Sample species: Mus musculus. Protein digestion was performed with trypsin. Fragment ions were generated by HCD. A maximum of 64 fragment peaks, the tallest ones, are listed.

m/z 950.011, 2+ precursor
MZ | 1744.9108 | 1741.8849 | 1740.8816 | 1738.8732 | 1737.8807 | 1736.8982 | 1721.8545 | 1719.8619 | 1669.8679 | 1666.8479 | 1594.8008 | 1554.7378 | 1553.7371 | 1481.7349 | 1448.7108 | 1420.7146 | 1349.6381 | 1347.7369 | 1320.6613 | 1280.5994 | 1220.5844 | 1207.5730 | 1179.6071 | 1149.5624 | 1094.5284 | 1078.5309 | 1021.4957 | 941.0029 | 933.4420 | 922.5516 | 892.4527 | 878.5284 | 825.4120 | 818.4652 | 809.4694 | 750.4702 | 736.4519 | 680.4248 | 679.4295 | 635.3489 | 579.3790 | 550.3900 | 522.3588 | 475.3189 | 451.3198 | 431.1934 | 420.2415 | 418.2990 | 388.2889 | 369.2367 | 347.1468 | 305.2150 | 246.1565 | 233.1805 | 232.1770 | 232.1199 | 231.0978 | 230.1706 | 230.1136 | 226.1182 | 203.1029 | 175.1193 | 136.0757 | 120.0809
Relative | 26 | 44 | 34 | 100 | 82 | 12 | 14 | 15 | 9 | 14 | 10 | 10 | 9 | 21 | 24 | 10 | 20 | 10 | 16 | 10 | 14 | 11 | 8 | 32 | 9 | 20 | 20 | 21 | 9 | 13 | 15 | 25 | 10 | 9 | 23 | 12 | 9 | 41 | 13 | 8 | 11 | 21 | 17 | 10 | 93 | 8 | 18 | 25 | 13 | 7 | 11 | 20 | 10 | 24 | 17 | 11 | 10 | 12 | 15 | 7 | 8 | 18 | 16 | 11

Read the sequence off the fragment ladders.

A precursor at m/z 950.011 with charge 2+ means a neutral mass of 1898.007 Da.

The y-ion series, read from the C-terminus, with a start of 19.018 (water plus a proton):
y1 451.3198: +432.3020 = K(+304.21)
y2 550.3900: +99.0702 = V
y3 679.4295: +129.0395 = E
y4 750.4702: +71.0407 = A
y? 878.5284: +128.0582 = maybe Q, or A + G; order not shown
y? 1481.7349: +603.2065 = a gap that this step does not resolve
What is left from the last y ion to MH+: 417.28 = L/I with the terminal +304.21

b series, reading in from the N-terminus, initial value a proton (1.007):
b1 418.2990: +417.2917 = L/I with the terminal +304.21
b2 475.3189: +57.0199 = G
b3 635.3489: +160.0300 = C(+57.02)
b5 892.4527: +257.1038 = maybe A + W, or E + Q; order not shown
b6 1021.4957: +129.0430 = E
b7 1078.5309: +57.0352 = G
b8 1149.5624: +71.0315 = A
b9 1220.5844: +71.0220 = A
b10 1349.6381: +129.0537 = E
b11 1448.7108: +99.0727 = V
Final b -> MH+ less water: 432.29 = K(+304.21)

What the steps support is (tmtpro)-LGC(cam)[257.1038]EGAAEVK(tmtpro); they leave the rest open. L = Leu or Ile.

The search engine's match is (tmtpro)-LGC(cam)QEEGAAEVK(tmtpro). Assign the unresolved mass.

The gap of 257.1038 is QE, calculated 257.101.
The peptide's calculated mass is 1898.006 Da.

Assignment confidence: 0.99
Peaks accounted for:
m/z 451.3198: y1
m/z 1149.5624: b8
m/z 878.5284: y6
m/z 418.2990: b1
m/z 1448.7108: b11
m/z 941.0029: precursor-H2O 2+
m/z 1481.7349: y11
m/z 550.3900: y2
m/z 1021.4957: b6
m/z 1349.6381: b10
m/z 305.2150: tag ion
m/z 1078.5309: b7
m/z 892.4527: b5
m/z 1220.5844: b9
m/z 679.4295: y3
m/z 750.4702: y4
m/z 475.3189: b2
m/z 1420.7146: a11
m/z 635.3489: b3